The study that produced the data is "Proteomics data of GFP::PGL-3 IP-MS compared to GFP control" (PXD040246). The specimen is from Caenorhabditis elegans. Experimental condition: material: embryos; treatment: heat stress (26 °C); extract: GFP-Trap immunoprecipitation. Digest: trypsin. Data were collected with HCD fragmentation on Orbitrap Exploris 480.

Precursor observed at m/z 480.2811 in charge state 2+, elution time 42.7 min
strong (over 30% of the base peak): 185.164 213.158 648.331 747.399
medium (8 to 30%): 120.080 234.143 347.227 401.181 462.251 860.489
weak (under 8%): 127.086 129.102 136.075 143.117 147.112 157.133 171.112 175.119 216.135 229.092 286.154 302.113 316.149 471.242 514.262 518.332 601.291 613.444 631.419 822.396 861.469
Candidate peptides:
1. VIVWDISK [99%]
Modified residues: none
Theoretical neutral mass: 958.5488 Da
Matched intensity: 85%
Bond coverage: 7 of 7
Organism: Caenorhabditis elegans
Measured neutral mass: 958.548 Da
Fragment annotation: 129.102 -> y_1-H2O | 147.112 -> y_1 | 185.164 -> a_2 | 213.158 -> b_2 | 216.135 -> y_2-H2O | 234.143 -> y_2 | 286.154 -> int(VW) | 302.113 -> int(WD) | 316.149 -> int(DIS) | 347.227 -> y_3 | 401.181 -> int(VWD) | 462.251 -> y_4 | 514.262 -> int(IVWD) | 648.331 -> y_5 | 747.399 -> y_6 | 860.489 -> y_7